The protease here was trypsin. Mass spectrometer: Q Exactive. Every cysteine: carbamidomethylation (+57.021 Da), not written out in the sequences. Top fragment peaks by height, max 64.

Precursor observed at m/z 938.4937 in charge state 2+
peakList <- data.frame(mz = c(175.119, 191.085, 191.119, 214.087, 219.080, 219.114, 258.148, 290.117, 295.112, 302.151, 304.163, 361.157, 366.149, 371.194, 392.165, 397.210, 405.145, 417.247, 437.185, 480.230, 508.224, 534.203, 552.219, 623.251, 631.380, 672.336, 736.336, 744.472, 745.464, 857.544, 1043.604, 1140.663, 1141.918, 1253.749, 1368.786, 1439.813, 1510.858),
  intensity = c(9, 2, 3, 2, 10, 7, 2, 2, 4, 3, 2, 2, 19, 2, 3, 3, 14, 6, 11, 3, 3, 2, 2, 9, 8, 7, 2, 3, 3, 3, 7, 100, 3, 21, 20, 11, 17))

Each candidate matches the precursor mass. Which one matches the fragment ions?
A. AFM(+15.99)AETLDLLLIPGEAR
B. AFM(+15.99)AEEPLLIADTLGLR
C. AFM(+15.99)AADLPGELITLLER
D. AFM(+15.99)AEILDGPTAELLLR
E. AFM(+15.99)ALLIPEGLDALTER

Answer: C
b and y ions matched to peaks: 6 for A, 6 for B, 17 for C, 6 for D and 7 for E.

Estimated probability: 99%
Interpreted peaks: y1 = 175.119 | y2 = 304.163 | y3 = 417.247 | y5 = 631.380 | y7 = 857.544 | y9 = 1043.604 | y10 = 1140.663 | y11 = 1253.749 | y12 = 1368.786 | y13 = 1439.813 | y14 = 1510.858 | b2 = 219.114 | b3 = 366.149 | b4 = 437.185 | b5 = 508.224 | b6 = 623.251 | b7 = 736.336 | b3-CH4SO = 302.151 | b7-CH4SO = 672.336 | a2 = 191.119 | a5 = 480.230 | internal-M(+15.99)A-CO = 191.085 | internal-M(+15.99)A = 219.080 | internal-M(+15.99)AA = 290.117 | internal-FM(+15.99) = 295.112 | internal-AADL = 371.194 | internal-ADLP = 397.210 | internal-M(+15.99)AAD = 405.145